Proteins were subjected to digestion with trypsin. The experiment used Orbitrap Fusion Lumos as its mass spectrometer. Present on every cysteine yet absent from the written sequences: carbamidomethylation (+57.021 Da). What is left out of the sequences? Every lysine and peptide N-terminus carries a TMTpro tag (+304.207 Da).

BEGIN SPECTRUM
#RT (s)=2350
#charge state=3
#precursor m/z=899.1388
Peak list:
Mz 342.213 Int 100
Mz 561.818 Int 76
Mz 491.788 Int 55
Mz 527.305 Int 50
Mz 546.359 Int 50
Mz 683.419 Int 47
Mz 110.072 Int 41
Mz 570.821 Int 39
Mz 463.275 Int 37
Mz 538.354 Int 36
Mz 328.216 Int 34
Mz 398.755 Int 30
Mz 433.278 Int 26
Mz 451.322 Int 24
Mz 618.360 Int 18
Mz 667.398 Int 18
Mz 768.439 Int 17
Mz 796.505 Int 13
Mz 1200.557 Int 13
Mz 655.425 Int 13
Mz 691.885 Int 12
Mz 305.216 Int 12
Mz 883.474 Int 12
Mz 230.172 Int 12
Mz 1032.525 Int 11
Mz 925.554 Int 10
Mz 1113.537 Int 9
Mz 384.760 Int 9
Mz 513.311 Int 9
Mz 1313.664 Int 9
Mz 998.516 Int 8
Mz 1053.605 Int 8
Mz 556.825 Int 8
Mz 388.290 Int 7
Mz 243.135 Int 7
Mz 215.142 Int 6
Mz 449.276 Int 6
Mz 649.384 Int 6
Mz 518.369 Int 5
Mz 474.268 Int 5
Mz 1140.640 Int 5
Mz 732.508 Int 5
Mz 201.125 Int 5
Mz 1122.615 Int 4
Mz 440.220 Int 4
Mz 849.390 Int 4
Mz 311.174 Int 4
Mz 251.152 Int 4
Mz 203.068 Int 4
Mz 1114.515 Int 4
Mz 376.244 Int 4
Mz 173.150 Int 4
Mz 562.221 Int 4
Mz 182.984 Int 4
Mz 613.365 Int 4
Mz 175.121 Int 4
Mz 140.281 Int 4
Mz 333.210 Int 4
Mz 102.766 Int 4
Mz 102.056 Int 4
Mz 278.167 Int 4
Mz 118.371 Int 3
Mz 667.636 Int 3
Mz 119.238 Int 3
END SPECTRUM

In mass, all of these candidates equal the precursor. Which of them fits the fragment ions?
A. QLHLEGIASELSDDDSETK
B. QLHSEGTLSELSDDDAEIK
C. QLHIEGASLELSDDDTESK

C, that is, QLHIEGASLELSDDDTESK. Per candidate, the matched b and y ions number 17 for A, 5 for B and 21 for C.

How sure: secure, 99%
Fragment assignments:
m/z 102.06: immonium E
m/z 110.07: immonium H
m/z 201.13: int(SL)
m/z 203.07: int(SD)
m/z 215.14: int(IE-CO)
m/z 243.14: int(IE)
m/z 251.15: int(LH)
m/z 305.22: tag ion
m/z 333.21: b3-H2O++
m/z 342.21: b3++
m/z 398.76: b4++
m/z 433.28: b1+
m/z 451.32: y1+
m/z 463.28: b5++
m/z 491.79: b6++
m/z 518.37: a2+
m/z 527.31: b7++
m/z 538.35: y2+
m/z 546.36: b2+
m/z 561.82: b8-H2O++
m/z 570.82: b8++
m/z 618.36: b9-H2O++
m/z 649.38: y3-H2O+
m/z 655.43: a3+
m/z 667.40: y3+
m/z 683.42: b3+
m/z 691.89: b10++
m/z 768.44: y4+
m/z 796.51: b4+
m/z 883.47: y5+
m/z 925.55: b5+
m/z 1053.61: b7+
m/z 1113.54: y7+
m/z 1122.62: b8-H2O+
m/z 1140.64: b8+
m/z 1200.56: y8+